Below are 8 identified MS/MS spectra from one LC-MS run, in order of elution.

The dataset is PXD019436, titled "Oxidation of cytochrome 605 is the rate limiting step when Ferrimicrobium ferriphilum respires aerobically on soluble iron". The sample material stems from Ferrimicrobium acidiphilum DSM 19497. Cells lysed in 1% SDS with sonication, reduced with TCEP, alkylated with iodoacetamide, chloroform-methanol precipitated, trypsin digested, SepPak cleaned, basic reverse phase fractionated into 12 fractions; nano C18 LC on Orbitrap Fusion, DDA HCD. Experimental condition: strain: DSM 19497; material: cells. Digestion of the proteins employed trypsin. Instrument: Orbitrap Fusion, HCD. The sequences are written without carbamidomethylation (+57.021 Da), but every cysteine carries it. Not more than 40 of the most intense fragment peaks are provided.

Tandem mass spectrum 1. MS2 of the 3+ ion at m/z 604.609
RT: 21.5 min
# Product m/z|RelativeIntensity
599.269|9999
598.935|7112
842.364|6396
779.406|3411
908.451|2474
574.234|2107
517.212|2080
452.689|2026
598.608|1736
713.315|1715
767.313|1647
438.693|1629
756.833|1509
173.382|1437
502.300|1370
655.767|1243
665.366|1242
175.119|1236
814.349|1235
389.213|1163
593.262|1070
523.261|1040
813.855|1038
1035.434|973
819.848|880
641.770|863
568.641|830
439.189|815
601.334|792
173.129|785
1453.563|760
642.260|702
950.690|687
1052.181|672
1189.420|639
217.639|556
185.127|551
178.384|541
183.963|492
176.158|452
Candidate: KGNSYGCHENYLVDR, 99%
Chemical formula: C76H114N24O26S
Bonds covered: 11 of 14
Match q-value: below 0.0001
Marked peaks:
mz,ion
175.12,y(1)
389.21,y(3)
502.30,y(4)
665.37,y(5)
779.41,y(6)
908.45,y(7)
523.26,y(8)^2+
713.32,y(11)^2+
756.83,y(12)^2+
813.86,y(13)^2+
842.36,y(14)^2+
767.31,b(7)
452.69,b(8)^2+
517.21,b(9)^2+
574.23,b(10)^2+
655.77,b(11)^2+
598.61,precursor-H2O^3+
598.94,precursor-NH3^3+
599.27,precursor-NH3^3+ 13C

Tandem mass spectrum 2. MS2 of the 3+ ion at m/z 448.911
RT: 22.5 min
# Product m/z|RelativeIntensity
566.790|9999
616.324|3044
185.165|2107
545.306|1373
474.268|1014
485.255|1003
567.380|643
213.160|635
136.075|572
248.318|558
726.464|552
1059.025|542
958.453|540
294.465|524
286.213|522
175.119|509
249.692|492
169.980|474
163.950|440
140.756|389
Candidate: LVYNMARPPQR, 90%
Chemical formula: C59H97N19O15S
Bonds covered: 4 of 10
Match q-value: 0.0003
Marked peaks:
mz,ion
175.12,y(1)
485.26,y(8)^2+
566.79,y(9)^2+
616.32,y(10)^2+
213.16,b(2)
185.17,a(2)
136.08,immonium Y

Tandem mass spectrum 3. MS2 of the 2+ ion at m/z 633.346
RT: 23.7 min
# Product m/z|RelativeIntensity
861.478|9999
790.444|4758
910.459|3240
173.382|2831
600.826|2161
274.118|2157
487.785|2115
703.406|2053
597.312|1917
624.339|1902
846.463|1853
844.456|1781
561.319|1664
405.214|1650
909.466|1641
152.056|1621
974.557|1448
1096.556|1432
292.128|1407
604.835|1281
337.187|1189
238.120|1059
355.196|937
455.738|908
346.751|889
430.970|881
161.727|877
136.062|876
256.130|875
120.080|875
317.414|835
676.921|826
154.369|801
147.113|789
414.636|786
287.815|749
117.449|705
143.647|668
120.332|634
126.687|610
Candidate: GSFIASSEALKR, 99%
Chemical formula: C55H92N16O18
Bonds covered: 6 of 11
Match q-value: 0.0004
Marked peaks:
mz,ion
703.41,y(6)
790.44,y(7)
861.48,y(8)
974.56,y(9)
487.79,y(9)^2+
561.32,y(10)^2+
604.84,y(11)^2+
292.13,b(3)
405.21,b(4)
844.46,y(8)-NH3
274.12,b(3)-H2O
624.34,precursor-H2O^2+
120.08,immonium F

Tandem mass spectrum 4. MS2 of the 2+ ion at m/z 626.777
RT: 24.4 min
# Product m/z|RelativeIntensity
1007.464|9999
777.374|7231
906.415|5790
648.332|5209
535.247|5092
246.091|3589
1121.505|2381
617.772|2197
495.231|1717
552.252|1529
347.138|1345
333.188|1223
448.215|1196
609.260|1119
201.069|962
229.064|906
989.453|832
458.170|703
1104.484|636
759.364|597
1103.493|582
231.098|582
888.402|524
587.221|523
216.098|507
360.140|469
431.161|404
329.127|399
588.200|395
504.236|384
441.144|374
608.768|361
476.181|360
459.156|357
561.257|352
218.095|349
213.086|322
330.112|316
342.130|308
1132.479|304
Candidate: MNTEELSDSAR, 99%
Chemical formula: C48H81N15O22S
Bonds covered: 8 of 10
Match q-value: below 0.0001
Marked peaks:
mz,ion
333.19,y(3)
448.22,y(4)
535.25,y(5)
648.33,y(6)
777.37,y(7)
906.42,y(8)
1007.46,y(9)
504.24,y(9)^2+
1121.51,y(10)
561.26,y(10)^2+
246.09,b(2)
347.14,b(3)
476.18,b(4)
759.36,y(7)-H2O
888.40,y(8)-H2O
989.45,y(9)-H2O
495.23,y(9)-H2O^2+
1103.49,y(10)-H2O
1104.48,y(10)-NH3
552.25,y(10)-H2O^2+
229.06,b(2)-NH3
329.13,b(3)-H2O
330.11,b(3)-NH3
458.17,b(4)-H2O
459.16,b(4)-NH3
588.20,b(5)-NH3
218.10,a(2)
617.77,precursor-H2O^2+
213.09,TE-H2O internal
216.10,NT internal
231.10,TE internal
342.13,TEE-H2O internal
360.14,TEE internal

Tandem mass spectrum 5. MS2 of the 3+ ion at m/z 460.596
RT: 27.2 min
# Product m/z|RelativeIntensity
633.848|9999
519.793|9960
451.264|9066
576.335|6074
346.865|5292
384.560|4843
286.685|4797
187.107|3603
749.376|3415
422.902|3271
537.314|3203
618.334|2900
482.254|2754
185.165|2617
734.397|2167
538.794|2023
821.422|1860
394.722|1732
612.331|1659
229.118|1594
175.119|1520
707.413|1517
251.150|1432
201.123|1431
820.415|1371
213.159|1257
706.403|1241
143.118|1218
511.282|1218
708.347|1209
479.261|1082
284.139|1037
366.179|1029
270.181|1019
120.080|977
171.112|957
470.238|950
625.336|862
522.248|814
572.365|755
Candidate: IDIHLTDAIGRR, 99%
Chemical formula: C59H102N20O18
Bonds covered: 7 of 11
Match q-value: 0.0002
Marked peaks:
mz,ion
175.12,y(1)
572.37,y(5)
286.69,y(5)^2+
394.72,y(7)^2+
451.26,y(8)^2+
519.79,y(9)^2+
346.87,y(9)^3+
576.34,y(10)^2+
384.56,y(10)^3+
633.85,y(11)^2+
422.90,y(11)^3+
229.12,b(2)
479.26,b(4)
511.28,y(9)-NH3^2+
625.34,y(11)-NH3^2+
201.12,a(2)
143.12,IG-CO internal
171.11,IG internal
251.15,IH internal
366.18,DIH internal

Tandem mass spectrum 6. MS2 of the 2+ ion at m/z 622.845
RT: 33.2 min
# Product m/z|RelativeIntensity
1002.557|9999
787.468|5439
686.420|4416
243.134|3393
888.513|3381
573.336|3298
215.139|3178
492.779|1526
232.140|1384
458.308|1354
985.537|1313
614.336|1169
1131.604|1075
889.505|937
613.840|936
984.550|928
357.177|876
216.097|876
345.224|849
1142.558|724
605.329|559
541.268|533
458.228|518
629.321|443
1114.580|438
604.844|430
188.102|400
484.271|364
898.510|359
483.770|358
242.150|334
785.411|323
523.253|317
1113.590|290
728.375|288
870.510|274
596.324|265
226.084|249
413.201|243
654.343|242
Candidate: LENTTLDLLGR, 99%
Chemical formula: C53H93N15O19
Bonds covered: 9 of 10
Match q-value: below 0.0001
Marked peaks:
mz,ion
232.14,y(2)
345.22,y(3)
458.31,y(4)
573.34,y(5)
686.42,y(6)
787.47,y(7)
888.51,y(8)
1002.56,y(9)
1131.60,y(10)
243.13,b(2)
357.18,b(3)
458.23,b(4)
870.51,y(8)-H2O
984.55,y(9)-H2O
985.54,y(9)-NH3
492.78,y(9)-H2O^2+
1113.59,y(10)-H2O
1114.58,y(10)-NH3
654.34,b(6)-H2O
215.14,a(2)
613.84,precursor-H2O^2+
614.34,precursor-NH3^2+
188.10,NT-CO internal
216.10,NT internal

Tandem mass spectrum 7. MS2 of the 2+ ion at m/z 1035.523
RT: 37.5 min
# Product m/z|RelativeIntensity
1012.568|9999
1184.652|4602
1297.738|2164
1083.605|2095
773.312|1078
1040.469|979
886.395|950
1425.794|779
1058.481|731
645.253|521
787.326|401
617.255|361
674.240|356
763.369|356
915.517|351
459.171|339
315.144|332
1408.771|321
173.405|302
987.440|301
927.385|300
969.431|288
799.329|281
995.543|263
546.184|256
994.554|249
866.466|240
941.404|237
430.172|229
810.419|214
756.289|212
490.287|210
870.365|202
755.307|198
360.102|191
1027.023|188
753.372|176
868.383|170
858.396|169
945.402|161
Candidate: VDEDWQITAPPNTLTELK, 90%
Chemical formula: C92H144N22O32
Bonds covered: 8 of 17
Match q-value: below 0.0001
Marked peaks:
mz,ion
490.29,y(4)
915.52,y(8)
1012.57,y(9)
1083.61,y(10)
1184.65,y(11)
1297.74,y(12)
1425.79,y(13)
459.17,b(4)
645.25,b(5)
773.31,b(6)
886.40,b(7)
987.44,b(8)
1058.48,b(9)
994.55,y(9)-H2O
995.54,y(9)-NH3
1408.77,y(13)-NH3
755.31,b(6)-H2O
756.29,b(6)-NH3
868.38,b(7)-H2O
969.43,b(8)-H2O
1040.47,b(9)-H2O
617.26,a(5)
858.40,a(7)
315.14,WQ internal
360.10,DED internal
430.17,DWQ internal
546.18,DEDW internal

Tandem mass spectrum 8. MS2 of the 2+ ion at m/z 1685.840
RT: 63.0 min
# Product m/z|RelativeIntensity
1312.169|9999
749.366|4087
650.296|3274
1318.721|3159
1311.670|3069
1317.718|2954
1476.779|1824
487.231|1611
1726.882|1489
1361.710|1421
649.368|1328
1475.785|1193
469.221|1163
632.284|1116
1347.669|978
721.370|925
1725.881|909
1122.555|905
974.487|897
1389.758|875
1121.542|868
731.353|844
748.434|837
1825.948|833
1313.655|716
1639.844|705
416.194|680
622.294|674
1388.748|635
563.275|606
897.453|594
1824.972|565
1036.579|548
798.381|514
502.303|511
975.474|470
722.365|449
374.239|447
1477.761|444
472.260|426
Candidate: SAWAAYVPGAFPDNVVSYSAPNASTVVFQLNK, 90%
Chemical formula: C156H228N38O46
Bonds covered: 15 of 31
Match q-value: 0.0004
Marked peaks:
mz,ion
374.24,y(3)
502.30,y(4)
649.37,y(5)
748.43,y(6)
1317.72,y(12)
1388.75,y(13)
1475.79,y(14)
1725.88,y(16)
1824.97,y(17)
1311.67,y(25)^2+
416.19,b(4)
487.23,b(5)
650.30,b(6)
749.37,b(7)
974.49,b(10)
1121.54,b(11)
469.22,b(5)-H2O
632.28,b(6)-H2O
731.35,b(7)-H2O
721.37,a(7)
1122.56,b(11) 13C
1318.72,y(12) 13C
1389.76,y(13) 13C
1476.78,y(14) 13C
1726.88,y(16) 13C